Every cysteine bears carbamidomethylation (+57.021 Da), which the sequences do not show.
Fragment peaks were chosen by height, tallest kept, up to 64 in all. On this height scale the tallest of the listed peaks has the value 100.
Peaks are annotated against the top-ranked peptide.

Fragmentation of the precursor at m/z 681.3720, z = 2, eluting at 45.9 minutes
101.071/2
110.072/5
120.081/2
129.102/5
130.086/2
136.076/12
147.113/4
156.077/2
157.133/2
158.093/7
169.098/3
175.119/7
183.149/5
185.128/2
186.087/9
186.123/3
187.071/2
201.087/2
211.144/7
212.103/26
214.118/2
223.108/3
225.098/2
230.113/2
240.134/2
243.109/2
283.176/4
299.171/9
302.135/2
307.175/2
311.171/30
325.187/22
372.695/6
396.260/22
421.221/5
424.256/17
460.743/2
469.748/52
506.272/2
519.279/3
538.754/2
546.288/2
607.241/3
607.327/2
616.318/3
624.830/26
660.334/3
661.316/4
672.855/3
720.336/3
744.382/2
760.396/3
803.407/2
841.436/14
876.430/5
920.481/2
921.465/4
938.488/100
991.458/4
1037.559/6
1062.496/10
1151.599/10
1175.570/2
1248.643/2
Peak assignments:
* 175.12 = y(1)
* 506.27 = y(4)
* 607.33 = y(5)
* 744.38 = y(6)
* 372.70 = y(6)++
* 841.44 = y(7)
* 421.22 = y(7)++
* 938.49 = y(8)
* 469.75 = y(8)++
* 1037.56 = y(9)
* 519.28 = y(9)++
* 1151.60 = y(10)
* 1248.64 = y(11)
* 624.83 = y(11)++
* 211.14 = b(2)
* 325.19 = b(3)
* 424.26 = b(4)
* 158.09 = y(1)-NH3
* 920.48 = y(8)-H2O
* 921.47 = y(8)-NH3
* 460.74 = y(8)-H2O++
* 616.32 = y(11)-NH3++
* 307.18 = b(3)-H2O
* 183.15 = a(2)
* 396.26 = a(4)
* 672.86 = prec-NH3++
* 186.12 = internal NV-CO
* 212.10 = internal PN
* 214.12 = internal NV
* 311.17 = internal PNV
* 110.07 = imm(H)
Putative peptide: IPNVPPHTVTMR
ID confidence: 99%
Chemical formula: C60H100N18O16S
Calculated mass: 1360.7285 Da
Precursor error: +0.7 ppm
Share of listed intensity explained: 77%
Source protein: TonB-dependent receptor (F7D13_10790, A0ABX6EMH0)
Residues: 657-668
Precursor neutral mass: 1360.729 Da
Order not fixed by the main ion series: V9-M11

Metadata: Sample origin: Methylocystis hydrogenophila. The sample: strain: SC2; material: cells. Protease for the digest: trypsin. Measured on Q Exactive.